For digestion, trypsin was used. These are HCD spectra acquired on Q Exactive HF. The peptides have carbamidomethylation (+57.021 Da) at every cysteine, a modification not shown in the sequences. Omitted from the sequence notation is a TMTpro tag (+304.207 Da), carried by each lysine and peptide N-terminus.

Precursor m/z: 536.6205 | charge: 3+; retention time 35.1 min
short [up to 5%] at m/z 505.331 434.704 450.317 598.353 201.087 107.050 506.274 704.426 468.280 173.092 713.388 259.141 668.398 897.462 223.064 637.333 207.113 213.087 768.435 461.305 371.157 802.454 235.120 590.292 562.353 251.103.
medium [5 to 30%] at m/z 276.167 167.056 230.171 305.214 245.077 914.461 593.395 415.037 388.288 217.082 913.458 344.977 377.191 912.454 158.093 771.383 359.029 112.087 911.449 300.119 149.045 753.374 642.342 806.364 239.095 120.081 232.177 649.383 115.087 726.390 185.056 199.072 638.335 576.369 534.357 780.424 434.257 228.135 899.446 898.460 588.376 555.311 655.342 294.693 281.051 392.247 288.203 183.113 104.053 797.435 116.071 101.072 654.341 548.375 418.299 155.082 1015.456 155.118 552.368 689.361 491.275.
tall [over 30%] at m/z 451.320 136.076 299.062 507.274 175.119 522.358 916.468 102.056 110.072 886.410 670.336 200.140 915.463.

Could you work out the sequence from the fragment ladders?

Precursor m/z 536.6205, charge 3+, neutral mass 1606.840 Da.

y ladder as read from the C-terminus, with water plus a proton (19.018) as the base:
y1 451.320: +432.302 = K(+304.21)
y2 522.358: +71.038 = A
y3 593.395: +71.037 = A
From the last y ion up to MH+: 1014.45 = an unassigned stretch

b ladder, read from the N-terminal end, beginning with a proton (1.007):
b1 392.247: +391.240 = S with the terminal +304.21
b2 507.274: +115.027 = D
b3 670.336: +163.062 = Y
b4 771.383: +101.047 = T
b5 886.410: +115.027 = D
b6 1015.456: +129.046 = E
Going from the last b ion to the whole peptide (MH+ minus water): 574.38 = an unassigned stretch

SDYTDEAAK is the matched peptide, and its calculated mass is 1606.834 Da.

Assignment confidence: 99%
Peak labels: 102.056 (Imm-E) | 136.076 (Imm-Y) | 305.214 (cleaved tag) | 392.247 (b1) | 451.320 (y1) | 505.331 (y2-NH3) | 507.274 (b2) | 522.358 (y2) | 576.369 (y3-NH3) | 593.395 (y3) | 642.342 (a3) | 670.336 (b3) | 704.426 (y4-H2O) | 753.374 (b4-H2O) | 771.383 (b4) | 886.410 (b5) | 1015.456 (b6)